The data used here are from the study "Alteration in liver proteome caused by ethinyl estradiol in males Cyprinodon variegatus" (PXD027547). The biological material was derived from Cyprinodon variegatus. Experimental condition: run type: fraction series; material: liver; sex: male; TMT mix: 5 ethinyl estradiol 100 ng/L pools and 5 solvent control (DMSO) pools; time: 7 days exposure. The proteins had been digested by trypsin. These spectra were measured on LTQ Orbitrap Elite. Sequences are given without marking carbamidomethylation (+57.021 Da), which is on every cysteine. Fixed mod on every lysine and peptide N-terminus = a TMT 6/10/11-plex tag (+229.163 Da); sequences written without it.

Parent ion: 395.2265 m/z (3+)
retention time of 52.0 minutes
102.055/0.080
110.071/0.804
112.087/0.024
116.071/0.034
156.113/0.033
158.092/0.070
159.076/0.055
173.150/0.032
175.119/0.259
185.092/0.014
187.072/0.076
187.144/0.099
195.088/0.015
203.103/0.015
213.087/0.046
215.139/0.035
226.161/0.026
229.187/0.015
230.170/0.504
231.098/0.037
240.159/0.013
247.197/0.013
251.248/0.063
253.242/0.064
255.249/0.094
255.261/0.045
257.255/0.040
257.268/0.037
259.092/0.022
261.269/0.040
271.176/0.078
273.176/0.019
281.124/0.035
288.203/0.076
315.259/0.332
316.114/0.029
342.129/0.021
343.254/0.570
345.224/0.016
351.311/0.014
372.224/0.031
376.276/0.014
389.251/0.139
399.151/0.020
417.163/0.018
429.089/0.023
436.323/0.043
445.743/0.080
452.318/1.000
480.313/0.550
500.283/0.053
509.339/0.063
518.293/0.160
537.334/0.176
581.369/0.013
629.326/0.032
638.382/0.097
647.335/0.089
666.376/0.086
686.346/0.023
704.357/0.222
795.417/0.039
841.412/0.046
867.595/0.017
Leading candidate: LHGEETLR - secure
Theoretical neutral mass: 1182.6560 Da
Error: +1.4 ppm
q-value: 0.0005
Measured neutral mass: 1182.658 Da
Stretches of unproven order: none
Peak labels:
102.055 imm. E
110.071 imm. H
112.087 imm. R-NH3
158.092 y1-NH3
159.076 GE-CO internal
175.119 y1
187.072 GE internal
187.144 TL-CO internal
195.088 HG internal
203.103 ET-CO internal
213.087 ET-H2O internal
215.139 TL internal
230.170 intact tag
231.098 ET internal
259.092 EE internal
271.176 y2-NH3
288.203 y2
315.259 a1
316.114 GEE internal
343.254 b1
372.224 y3-NH3
389.251 y3
417.163 GEET internal
452.318 a2
480.313 b2
500.283 y4-H2O
509.339 a3
518.293 y4
537.334 b3
629.326 y5-H2O
638.382 a4
647.335 y5
666.376 b4
686.346 y6-H2O
704.357 y6
795.417 b5
841.412 y7